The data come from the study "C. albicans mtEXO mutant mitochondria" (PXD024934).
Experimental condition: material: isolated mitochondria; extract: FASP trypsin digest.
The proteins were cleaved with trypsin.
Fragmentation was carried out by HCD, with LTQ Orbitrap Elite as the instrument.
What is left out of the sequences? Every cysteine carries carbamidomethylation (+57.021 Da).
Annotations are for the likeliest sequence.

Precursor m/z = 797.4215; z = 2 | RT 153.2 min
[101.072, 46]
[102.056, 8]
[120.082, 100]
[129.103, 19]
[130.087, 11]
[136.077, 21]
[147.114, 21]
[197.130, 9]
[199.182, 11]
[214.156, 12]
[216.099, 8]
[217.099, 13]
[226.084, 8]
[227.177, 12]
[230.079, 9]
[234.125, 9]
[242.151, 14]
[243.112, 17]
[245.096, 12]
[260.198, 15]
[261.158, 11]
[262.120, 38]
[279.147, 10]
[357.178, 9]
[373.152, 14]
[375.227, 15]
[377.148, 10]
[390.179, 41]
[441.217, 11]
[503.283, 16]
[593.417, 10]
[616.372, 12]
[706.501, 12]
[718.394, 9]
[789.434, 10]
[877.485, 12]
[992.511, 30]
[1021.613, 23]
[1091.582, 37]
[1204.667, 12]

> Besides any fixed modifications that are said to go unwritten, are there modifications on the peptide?
No, nothing to report.

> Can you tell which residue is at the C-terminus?
That is lysine (K).

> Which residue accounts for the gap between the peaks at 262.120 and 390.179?
Gap: 128.059 | Match: glutamine (Q) | Residue mass: 128.059

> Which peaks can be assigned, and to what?
147.114 = y_1 +K; 260.198 = y_2 +L; 375.227 = y_3 +D; 503.283 = y_4 +Q; 616.372 = y_5 +L; 877.485 = y_7 +NF; 992.511 = y_8 +D; 1091.582 = y_9 +V; 1204.667 = y_10 +I; 262.120 = b_2 +FN; 390.179 = b_3 +Q; 129.103 = y_1-H2O; 130.087 = y_1-NH3; 245.096 = b_2-NH3; 373.152 = b_3-NH3; 234.125 = a_2; 214.156 = QI-CO internal; 230.079 = DN internal; 242.151 = QI internal; 243.112 = NQ internal; 357.178 = LQD internal; 377.148 = DNF internal; 101.072 = Imm-Q; 120.082 = Imm-F

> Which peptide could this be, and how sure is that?
FNQIVDNFLQDLK
Match confidence: 99%

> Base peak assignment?
Ion Imm-F is the peak at m/z 120.082: the immonium ion of phenylalanine.

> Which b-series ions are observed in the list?
b2 and b3.

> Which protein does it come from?
AAA protein C-terminal winged helix domain-containing protein (CAALFM_C400710WA, A0A1D8PL57), residues 32 to 44.

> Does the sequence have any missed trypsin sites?
There are none.